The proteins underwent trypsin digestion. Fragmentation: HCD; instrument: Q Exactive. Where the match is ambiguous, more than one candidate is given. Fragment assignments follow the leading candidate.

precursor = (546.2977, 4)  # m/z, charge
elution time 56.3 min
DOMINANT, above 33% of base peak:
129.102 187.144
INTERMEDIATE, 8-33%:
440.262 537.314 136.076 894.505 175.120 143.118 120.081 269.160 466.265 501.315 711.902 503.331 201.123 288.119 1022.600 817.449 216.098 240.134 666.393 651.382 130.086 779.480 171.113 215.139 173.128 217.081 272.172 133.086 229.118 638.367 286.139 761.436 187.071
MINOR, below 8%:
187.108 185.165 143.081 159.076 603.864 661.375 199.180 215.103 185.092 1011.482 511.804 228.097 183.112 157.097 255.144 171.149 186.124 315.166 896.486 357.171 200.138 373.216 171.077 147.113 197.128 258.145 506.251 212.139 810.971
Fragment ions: y1 (175.120), y4 (503.331), y5 (666.393), y6 (779.480), y7 (894.505), y8 (1022.600), y8^2 (511.804), y10^2 (603.864), y11^2 (661.375), y12^2 (711.902), y13^2 (761.436), y14^2 (810.971), y3-NH3^2 (200.138), b3-H2O (228.097), internal TDA (288.119), internal SQV (315.166), Y immonium (136.076)
Proposed sequence: GSTTSQVVTDALKDLYSLKR
Reliability: 99%
Next best: none close
PTMs: none | Molecular formula: C94H160N26O33 | Precursor error: -1.1 ppm | Bonds covered: 11 of 19 | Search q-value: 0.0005 | Neutral mass: 2181.162 Da | Residues whose order the peaks leave open: G1-Q6, A11-L12, S17-K19